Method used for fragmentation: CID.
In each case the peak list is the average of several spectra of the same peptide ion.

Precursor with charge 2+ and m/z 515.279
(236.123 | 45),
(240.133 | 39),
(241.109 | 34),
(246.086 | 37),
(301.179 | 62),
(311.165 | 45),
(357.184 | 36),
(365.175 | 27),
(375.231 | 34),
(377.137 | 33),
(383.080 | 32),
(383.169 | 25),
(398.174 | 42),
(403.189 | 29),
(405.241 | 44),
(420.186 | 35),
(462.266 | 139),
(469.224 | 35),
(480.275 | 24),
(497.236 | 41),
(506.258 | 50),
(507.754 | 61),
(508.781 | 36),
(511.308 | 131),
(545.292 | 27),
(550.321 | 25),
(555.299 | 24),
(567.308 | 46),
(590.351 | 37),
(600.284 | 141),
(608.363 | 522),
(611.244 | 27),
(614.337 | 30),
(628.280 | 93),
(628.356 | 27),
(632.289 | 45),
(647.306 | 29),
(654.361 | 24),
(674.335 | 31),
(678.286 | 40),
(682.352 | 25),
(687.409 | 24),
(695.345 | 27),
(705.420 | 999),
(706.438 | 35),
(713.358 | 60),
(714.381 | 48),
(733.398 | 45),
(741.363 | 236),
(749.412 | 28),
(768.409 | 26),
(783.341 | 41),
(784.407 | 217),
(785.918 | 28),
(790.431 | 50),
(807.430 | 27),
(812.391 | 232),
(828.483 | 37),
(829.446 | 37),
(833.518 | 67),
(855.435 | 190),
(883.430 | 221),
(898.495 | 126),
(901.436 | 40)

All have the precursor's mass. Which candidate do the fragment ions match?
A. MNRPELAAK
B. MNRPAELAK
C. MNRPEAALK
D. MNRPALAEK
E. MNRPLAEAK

A, MNRPELAAK. b and y ions matched to peaks: 7 for A, 5 for B, 5 for C, 4 for D and 5 for E.

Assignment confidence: very high, 99%
Assigned peaks: 628.356 = y6; 898.495 = y8; 246.086 = b2; 628.280 = b5; 741.363 = b6; 812.391 = b7; 883.430 = b8; 611.244 = b5-NH3; 600.284 = a5; 713.358 = a6; 784.407 = a7; 855.435 = a8; 506.258 = precursor-H2O^2; 497.236 = NRPE internal